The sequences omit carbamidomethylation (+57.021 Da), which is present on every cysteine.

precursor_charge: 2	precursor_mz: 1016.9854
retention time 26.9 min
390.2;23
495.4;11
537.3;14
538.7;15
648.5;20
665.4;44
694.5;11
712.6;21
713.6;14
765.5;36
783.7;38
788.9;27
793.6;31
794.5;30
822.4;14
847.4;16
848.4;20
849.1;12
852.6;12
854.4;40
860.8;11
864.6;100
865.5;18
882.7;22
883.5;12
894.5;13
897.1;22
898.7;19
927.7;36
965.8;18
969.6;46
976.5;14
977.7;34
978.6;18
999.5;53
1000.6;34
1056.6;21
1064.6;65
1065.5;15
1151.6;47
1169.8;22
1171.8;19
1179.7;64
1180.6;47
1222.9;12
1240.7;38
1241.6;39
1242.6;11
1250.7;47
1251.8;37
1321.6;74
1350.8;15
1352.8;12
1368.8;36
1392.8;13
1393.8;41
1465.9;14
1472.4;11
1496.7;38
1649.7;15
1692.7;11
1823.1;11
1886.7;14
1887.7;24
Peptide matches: {"AGIAAEQAAADSIAQQM(ox)GGEK": 0.99}
PTMs: oxidation on M17 | Chemical formula: C82H137N25O33S | Bonds covered: 12 of 20 | Measured neutral mass: 2031.956 Da | Order taken from the database: A1-A5, E6-Q7, G18-K21
Peak annotations: 390.2 (y4), 495.4 (b6-H2O), 537.3 (y5), 648.5 (y6-NH3), 665.4 (y6), 694.5 (b8-H2O), 712.6 (b8), 765.5 (b9-H2O), 783.7 (b9), 793.6 (y7), 847.4 (y8-NH3), 854.4 (b10), 864.6 (y8), 865.5 (y8 13C), 969.6 (b11), 977.7 (y9), 978.6 (y9 13C), 1056.6 (b12), 1064.6 (y10), 1065.5 (y10 13C), 1151.6 (b13-H2O), 1169.8 (b13), 1179.7 (y11), 1180.6 (y11 13C), 1240.7 (b14), 1250.7 (y12), 1251.8 (y12 13C), 1321.6 (y13), 1350.8 (b15-H2O), 1368.8 (b15), 1392.8 (y14), 1496.7 (b16), 1649.7 (y16)

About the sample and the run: Derived from Eubacterium limosum. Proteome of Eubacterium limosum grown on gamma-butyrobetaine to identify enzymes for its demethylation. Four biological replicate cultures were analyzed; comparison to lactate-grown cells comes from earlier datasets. The sample: strain: ATCC 8486; genome: CP019962.1; material: cells; treatment: gamma-butyrobetaine as growth substrate; dose: 50 mM; medium: defined anaerobic low salt medium. The sample was digested using trypsin. Mass spectrometer: Orbitrap Fusion. Fragments were measured at unit resolution, so match them within 0.5 m/z.